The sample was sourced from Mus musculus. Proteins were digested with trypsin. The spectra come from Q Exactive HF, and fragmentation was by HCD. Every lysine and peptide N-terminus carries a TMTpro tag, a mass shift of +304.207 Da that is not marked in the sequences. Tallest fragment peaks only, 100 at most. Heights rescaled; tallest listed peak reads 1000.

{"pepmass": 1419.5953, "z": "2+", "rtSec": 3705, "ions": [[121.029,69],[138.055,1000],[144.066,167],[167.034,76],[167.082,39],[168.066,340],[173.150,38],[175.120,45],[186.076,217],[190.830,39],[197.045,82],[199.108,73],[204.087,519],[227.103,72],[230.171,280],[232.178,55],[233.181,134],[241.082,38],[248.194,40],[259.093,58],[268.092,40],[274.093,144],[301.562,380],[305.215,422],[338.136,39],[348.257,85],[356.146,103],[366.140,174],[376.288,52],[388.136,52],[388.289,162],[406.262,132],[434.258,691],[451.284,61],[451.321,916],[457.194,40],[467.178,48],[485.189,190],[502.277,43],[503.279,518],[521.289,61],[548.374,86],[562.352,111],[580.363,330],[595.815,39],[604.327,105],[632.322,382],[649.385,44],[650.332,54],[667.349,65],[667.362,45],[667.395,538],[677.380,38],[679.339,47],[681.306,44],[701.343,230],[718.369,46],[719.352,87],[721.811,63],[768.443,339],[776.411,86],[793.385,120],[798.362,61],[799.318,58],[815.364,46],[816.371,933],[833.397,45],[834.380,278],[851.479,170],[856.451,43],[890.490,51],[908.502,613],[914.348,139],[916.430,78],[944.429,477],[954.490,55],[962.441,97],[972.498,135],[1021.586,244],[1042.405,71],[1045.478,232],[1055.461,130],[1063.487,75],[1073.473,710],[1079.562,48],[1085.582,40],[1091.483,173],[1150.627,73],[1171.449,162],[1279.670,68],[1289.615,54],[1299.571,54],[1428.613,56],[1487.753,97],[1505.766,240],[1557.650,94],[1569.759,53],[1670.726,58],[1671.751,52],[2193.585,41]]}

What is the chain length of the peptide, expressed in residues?
Residue count: 18.

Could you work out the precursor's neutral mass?
2837.176 Da = 2 × (m/z − 1.00728).

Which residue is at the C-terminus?
K (lysine).

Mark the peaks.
{"305.22": "cleaved tag", "338.14": "EPE-H2O internal", "356.15": "EPE internal", "388.14": "EEE internal", "406.26": "a1", "434.26": "b1", "451.32": "y1", "485.19": "EPEE internal", "503.28": "b2-H3PO4", "562.35": "y2-H2O", "580.36": "y2", "632.32": "b3-H3PO4", "649.39": "y3-H2O", "667.40": "y3", "768.44": "y4", "799.32": "b4-H3PO4", "851.48": "y5-CH4SO", "908.50": "y6-CH4SO", "914.35": "b5-H3PO4", "954.49": "y6-H2O", "962.44": "y14-H2O++", "972.50": "y6", "1021.59": "y7-CH4SO", "1042.41": "b6-H3PO4", "1085.58": "y7", "1150.63": "y8-CH4SO", "1171.45": "b7-H3PO4", "1279.67": "y9-CH4SO", "1505.77": "y11-CH4SO", "1569.76": "y11"}

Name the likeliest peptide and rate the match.
#1 ES[+79.9663]ES[+79.9663]DQEPEEEIGM[+15.9949]TSEK | 95%

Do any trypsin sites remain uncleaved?
There are none.